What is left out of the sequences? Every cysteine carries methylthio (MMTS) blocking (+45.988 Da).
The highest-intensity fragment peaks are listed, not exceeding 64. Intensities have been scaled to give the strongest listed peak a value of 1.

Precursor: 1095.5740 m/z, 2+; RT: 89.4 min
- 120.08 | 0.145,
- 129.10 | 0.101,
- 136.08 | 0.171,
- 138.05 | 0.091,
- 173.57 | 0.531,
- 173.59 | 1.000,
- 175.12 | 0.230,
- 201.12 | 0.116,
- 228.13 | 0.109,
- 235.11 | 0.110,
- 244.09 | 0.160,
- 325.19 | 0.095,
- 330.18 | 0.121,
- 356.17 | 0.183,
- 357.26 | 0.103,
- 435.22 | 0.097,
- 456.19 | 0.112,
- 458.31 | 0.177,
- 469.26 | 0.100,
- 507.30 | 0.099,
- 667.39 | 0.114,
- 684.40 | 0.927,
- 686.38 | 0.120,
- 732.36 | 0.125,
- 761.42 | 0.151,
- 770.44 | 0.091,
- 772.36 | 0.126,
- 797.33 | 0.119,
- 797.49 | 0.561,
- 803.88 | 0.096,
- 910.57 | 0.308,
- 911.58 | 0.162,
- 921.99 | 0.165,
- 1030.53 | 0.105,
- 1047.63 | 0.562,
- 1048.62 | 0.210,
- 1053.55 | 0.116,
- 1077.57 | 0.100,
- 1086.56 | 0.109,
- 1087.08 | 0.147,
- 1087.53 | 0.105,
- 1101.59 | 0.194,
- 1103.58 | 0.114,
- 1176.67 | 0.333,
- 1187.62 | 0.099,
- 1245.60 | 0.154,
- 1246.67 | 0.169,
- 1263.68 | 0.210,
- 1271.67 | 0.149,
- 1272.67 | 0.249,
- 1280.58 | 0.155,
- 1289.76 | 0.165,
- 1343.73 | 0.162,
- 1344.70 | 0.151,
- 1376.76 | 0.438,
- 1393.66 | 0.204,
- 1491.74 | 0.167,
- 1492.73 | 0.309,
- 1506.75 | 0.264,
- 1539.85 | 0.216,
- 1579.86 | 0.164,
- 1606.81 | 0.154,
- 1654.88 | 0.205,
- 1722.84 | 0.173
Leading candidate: FSISTDYSLEHILPELGIR - 99%
Mods: none; Formula: C100H156N24O31; Calculated mass: 2189.1368 Da; Precursor error: -1.5 ppm; Intensity explained: 45%; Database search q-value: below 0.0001
Assignments:
- 120.08 | 0.145 [immonium F],
- 129.10 | 0.101 [unassigned],
- 136.08 | 0.171 [immonium Y],
- 138.05 | 0.091 [unassigned],
- 173.57 | 0.531 [unassigned],
- 173.59 | 1.000 [unassigned],
- 175.12 | 0.230 [y1],
- 201.12 | 0.116 [internal-SI],
- 228.13 | 0.109 [unassigned],
- 235.11 | 0.110 [b2],
- 244.09 | 0.160 [unassigned],
- 325.19 | 0.095 [unassigned],
- 330.18 | 0.121 [b3-H2O],
- 356.17 | 0.183 [unassigned],
- 357.26 | 0.103 [unassigned],
- 435.22 | 0.097 [b4],
- 456.19 | 0.112 [unassigned],
- 458.31 | 0.177 [y4],
- 469.26 | 0.100 [unassigned],
- 507.30 | 0.099 [unassigned],
- 667.39 | 0.114 [y6-NH3],
- 684.40 | 0.927 [y6],
- 686.38 | 0.120 [unassigned],
- 732.36 | 0.125 [unassigned],
- 761.42 | 0.151 [y13-H2O++],
- 770.44 | 0.091 [y13++],
- 772.36 | 0.126 [unassigned],
- 797.33 | 0.119 [unassigned],
- 797.49 | 0.561 [y7],
- 803.88 | 0.096 [unassigned],
- 910.57 | 0.308 [y8],
- 911.58 | 0.162 [unassigned],
- 921.99 | 0.165 [y16++],
- 1030.53 | 0.105 [unassigned],
- 1047.63 | 0.562 [y9],
- 1048.62 | 0.210 [unassigned],
- 1053.55 | 0.116 [unassigned],
- 1077.57 | 0.100 [unassigned],
- 1086.56 | 0.109 [precursor-H2O++],
- 1087.08 | 0.147 [precursor-NH3++],
- 1087.53 | 0.105 [unassigned],
- 1101.59 | 0.194 [unassigned],
- 1103.58 | 0.114 [unassigned],
- 1176.67 | 0.333 [y10],
- 1187.62 | 0.099 [unassigned],
- 1245.60 | 0.154 [unassigned],
- 1246.67 | 0.169 [unassigned],
- 1263.68 | 0.210 [unassigned],
- 1271.67 | 0.149 [unassigned],
- 1272.67 | 0.249 [unassigned],
- 1280.58 | 0.155 [b11],
- 1289.76 | 0.165 [y11],
- 1343.73 | 0.162 [unassigned],
- 1344.70 | 0.151 [unassigned],
- 1376.76 | 0.438 [unassigned],
- 1393.66 | 0.204 [b12],
- 1491.74 | 0.167 [unassigned],
- 1492.73 | 0.309 [unassigned],
- 1506.75 | 0.264 [b13],
- 1539.85 | 0.216 [y13],
- 1579.86 | 0.164 [unassigned],
- 1606.81 | 0.154 [unassigned],
- 1654.88 | 0.205 [y14],
- 1722.84 | 0.173 [unassigned]

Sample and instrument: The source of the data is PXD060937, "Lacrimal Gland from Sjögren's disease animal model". Sample source (organism): Mus musculus. Experimental condition: material: lacrimal gland; strain: NOR/LtJ (NOD-derived); health: Sjögren's disease model (dry eye); time: 38 weeks of age; extract: urea lysate, S-Trap tryptic digest. Enzyme: trypsin. Setup: Orbitrap Fusion ETD, HCD.